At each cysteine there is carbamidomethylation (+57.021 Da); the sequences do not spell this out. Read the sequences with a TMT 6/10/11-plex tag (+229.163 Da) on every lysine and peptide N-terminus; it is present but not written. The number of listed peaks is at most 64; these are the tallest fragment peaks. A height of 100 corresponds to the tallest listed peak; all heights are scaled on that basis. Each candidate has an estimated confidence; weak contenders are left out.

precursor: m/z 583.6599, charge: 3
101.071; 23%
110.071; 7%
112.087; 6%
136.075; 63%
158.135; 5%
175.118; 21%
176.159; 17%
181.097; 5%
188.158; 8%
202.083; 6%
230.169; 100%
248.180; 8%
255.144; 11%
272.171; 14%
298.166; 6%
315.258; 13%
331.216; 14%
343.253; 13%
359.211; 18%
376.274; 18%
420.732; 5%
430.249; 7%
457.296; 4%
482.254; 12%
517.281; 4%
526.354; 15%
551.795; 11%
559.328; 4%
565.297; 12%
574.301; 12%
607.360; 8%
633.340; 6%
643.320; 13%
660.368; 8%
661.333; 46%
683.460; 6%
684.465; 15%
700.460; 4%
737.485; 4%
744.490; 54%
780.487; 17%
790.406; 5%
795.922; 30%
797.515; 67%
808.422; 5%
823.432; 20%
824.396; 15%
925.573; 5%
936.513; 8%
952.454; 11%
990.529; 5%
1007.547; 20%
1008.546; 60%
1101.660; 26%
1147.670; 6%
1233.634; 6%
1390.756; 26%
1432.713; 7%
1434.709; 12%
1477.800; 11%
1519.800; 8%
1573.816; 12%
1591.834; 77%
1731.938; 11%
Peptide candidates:
1) EASGSYQPAKPR | secure
Mods: only the fixed ones
Chemical formula: C71[13C]8H127N19[15N]2O23
Monoisotopic mass: 1747.9623 Da
Precursor error: -2.5 ppm
Share of listed intensity explained: 49%
Cleavages seen: 10 of 11
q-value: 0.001
From protein: SH3 domain-containing protein (NEMVEDRAFT_v1g79346, A7RF47)
Organism: Nematostella vectensis
Measured neutral mass: 1747.958 Da
Fragment ions: 101.071 imm. Q, 112.087 imm. R-NH3, 136.075 imm. Y, 175.118 y1, 230.169 whole tag, 255.144 y2-NH3, 272.171 y2, 331.216 a1, 359.211 b1, 430.249 b2, 517.281 b3, 526.354 int PAK, 574.301 b4, 633.340 a5, 643.320 b5-H2O, 660.368 y10++, 661.333 b5, 700.460 y4, 780.487 y5-NH3, 797.515 y5, 824.396 b6, 925.573 y6, 952.454 b7, 1390.756 y11, 1477.800 b10

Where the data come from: The sample analysed here came from Nematostella vectensis. The sample: material: decellularized mesoglea (extracellular matrix). The proteins had been digested by trypsin. Note that the instrument was Q Exactive.